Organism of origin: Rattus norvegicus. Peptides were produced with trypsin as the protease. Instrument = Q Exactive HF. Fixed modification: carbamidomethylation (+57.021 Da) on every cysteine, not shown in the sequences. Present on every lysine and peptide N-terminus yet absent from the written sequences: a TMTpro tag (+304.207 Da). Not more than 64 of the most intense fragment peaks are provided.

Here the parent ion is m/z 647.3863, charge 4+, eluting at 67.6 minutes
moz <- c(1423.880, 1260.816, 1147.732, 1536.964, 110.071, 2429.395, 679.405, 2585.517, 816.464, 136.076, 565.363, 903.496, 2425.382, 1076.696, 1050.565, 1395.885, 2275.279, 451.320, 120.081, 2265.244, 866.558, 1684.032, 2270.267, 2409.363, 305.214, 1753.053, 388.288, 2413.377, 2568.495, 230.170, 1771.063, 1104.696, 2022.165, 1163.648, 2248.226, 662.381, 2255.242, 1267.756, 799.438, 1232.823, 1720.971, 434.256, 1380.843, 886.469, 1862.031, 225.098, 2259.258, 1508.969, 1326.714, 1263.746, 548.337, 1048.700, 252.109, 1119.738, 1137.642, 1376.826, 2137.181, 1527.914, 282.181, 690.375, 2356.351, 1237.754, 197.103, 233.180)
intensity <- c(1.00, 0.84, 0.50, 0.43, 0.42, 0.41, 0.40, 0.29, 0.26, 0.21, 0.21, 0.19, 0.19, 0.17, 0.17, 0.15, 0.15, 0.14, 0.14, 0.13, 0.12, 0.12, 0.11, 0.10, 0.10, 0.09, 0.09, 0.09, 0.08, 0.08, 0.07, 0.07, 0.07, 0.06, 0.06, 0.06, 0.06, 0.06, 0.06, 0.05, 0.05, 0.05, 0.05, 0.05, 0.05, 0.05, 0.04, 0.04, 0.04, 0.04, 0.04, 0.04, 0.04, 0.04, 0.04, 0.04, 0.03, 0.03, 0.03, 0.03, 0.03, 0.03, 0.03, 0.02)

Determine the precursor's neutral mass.
Using (m/z − 1.00728) × 4, the mass is 2585.516 Da.

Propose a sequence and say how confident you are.
EKPLALYIFSHNNK
ID confidence: very high

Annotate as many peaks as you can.
| m/z | ion |
|---|---|
| 1423.88 | b7 |
| 1260.82 | b6 |
| 1147.73 | b5 |
| 1536.96 | b8 |
| 110.07 | imm(H) |
| 679.41 | y3 |
| 816.46 | y4 |
| 136.08 | imm(Y) |
| 565.36 | y2 |
| 903.50 | y5 |
| 1076.70 | b4 |
| 1050.57 | y6 |
| 1395.89 | a7 |
| 451.32 | y1 |
| 120.08 | imm(F) |
| 866.56 | b2 |
| 1684.03 | b9 |
| 305.21 | whole tag |
| 1753.05 | b10-H2O |
| 1771.06 | b10 |
| 2022.17 | b12 |
| 1163.65 | y7 |
| 662.38 | y3-NH3 |
| 799.44 | y4-NH3 |
| 1232.82 | a6 |
| 1720.97 | y12 |
| 434.26 | b1 |
| 886.47 | y5-NH3 |
| 225.10 | internal SH |
| 1508.97 | a8 |
| 1326.71 | y8 |
| 548.34 | y2-NH3 |
| 1048.70 | a4 |
| 252.11 | internal HN |
| 1119.74 | a5 |
| 282.18 | internal PLA |
| 197.10 | internal SH-CO |

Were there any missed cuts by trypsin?
The peptide contains none.

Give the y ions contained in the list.
y1, y2, y3, y4, y5, y6, y7, y8 and y12.

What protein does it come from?
Aldehyde dehydrogenase family 3 member A2 (Aldh3a2, P30839), residues 356 to 369.